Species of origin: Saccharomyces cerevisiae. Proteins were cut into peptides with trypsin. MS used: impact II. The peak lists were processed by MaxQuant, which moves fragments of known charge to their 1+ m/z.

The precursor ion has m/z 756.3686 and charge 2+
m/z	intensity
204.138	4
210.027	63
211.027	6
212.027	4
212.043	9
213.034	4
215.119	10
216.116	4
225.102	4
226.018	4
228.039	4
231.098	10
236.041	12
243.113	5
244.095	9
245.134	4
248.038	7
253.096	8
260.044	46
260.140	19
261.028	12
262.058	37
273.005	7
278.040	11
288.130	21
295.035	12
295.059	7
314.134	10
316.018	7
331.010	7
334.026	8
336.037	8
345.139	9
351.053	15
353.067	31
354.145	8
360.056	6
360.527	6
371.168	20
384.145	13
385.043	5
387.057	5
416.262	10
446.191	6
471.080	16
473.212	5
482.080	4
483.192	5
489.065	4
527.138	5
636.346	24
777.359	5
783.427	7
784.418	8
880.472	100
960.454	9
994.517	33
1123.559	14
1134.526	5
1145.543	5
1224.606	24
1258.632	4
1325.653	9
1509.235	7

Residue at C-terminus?
Arginine (R)

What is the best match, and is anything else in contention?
{"WTTENPFGYQLR": "near certain"}

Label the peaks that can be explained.
880.472 y7
994.517 y8
1224.606 y10
636.346 y5
371.168 b3-H2O
260.140 a2
1123.559 y9
416.262 y3
345.139 int TEN
1325.653 y11
783.427 y6
446.191 int TTEN